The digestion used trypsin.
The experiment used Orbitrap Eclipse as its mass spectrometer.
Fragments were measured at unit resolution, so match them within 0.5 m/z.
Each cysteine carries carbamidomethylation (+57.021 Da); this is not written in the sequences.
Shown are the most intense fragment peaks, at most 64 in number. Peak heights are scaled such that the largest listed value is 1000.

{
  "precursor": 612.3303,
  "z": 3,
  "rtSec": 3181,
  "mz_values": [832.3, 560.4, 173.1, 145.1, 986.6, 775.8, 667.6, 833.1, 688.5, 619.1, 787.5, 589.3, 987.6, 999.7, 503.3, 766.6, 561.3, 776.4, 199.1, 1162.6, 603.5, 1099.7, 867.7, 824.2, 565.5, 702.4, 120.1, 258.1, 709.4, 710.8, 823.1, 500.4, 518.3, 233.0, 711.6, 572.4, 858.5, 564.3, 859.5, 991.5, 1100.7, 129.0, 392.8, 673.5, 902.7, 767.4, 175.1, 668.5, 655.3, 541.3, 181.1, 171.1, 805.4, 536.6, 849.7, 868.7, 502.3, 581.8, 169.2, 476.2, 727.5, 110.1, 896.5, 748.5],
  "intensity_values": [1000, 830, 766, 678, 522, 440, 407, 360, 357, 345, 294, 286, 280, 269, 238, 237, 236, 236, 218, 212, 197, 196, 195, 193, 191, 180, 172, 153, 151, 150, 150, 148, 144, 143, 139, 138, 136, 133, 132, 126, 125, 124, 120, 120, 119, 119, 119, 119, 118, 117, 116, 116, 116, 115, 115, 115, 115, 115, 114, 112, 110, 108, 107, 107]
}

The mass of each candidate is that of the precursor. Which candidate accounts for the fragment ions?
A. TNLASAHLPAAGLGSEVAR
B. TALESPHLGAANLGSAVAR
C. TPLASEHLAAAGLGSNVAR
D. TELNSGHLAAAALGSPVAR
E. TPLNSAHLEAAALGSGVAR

Answer: B (TALESPHLGAANLGSAVAR).

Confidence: very high
Peaks accounted for: 110.1 immonium H, 145.1 a2, 173.1 b2, 175.1 y1, 258.1 a3, 502.3 b5, 503.3 y5, 560.4 y6, 561.3 y6 M+1, 581.8 b12++, 619.1 y13++, 667.6 y14++, 673.5 y7, 710.8 y15++ or b15++, 766.6 y16-H2O++, 775.8 y16++, 787.5 y8, 832.3 y17++, 858.5 y9, 867.7 y18++, 986.6 y11, 987.6 y11 M+1, 1099.7 y12, 1100.7 y12 M+1, 1162.6 b12